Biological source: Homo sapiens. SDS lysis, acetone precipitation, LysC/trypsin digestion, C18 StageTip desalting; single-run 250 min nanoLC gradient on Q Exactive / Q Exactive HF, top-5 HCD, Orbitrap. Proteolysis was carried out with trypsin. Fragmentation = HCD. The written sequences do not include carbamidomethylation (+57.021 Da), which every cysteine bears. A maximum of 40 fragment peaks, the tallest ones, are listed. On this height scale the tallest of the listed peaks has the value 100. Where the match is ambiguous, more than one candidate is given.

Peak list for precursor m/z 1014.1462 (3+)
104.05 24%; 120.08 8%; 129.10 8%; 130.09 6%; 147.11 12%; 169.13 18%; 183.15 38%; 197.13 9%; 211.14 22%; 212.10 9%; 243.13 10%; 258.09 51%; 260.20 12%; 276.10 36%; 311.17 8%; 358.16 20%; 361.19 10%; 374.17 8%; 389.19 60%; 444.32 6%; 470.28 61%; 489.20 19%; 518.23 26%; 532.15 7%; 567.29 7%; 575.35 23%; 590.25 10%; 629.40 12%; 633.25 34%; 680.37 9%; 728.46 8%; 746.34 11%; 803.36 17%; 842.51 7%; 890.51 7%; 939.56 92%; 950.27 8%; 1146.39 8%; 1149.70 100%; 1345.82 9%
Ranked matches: {"[Carbamyl]-TMLEDLGMDDEGDDDPVPLPNVNAAILK": "99%"}
PTMs: carbamylation on the N-terminus | Molecular formula: C128H206N32O49S2 | Explained intensity: 93% | Taxon: Homo sapiens | Measured neutral mass: 3039.417 Da
Annotated peaks: y11 (1149.70); y9 (939.56); y9^2+ (470.28); b3 (389.19); b2-H2O (258.09); internal-PL-CO (183.15); b2 (276.10); b5 (633.25); b4 (518.23); immonium M (104.05); y11^2+ (575.35); internal-PL (211.14); internal-LED (358.16); internal-MLED (489.20); internal-PV-CO (169.13); b7 (803.36); y6 (629.40); y2 (260.20); y1 (147.11); b6 (746.34); internal-LE (243.13); a3 (361.19); internal-PN (212.10); y13 (1345.82); internal-PV (197.13); y1-H2O (129.10); internal-PNV (311.17); y7 (728.46); internal-MLE (374.17); internal-PNVNAA (567.29); y8 (842.51); y1-NH3 (130.09); y4 (444.32)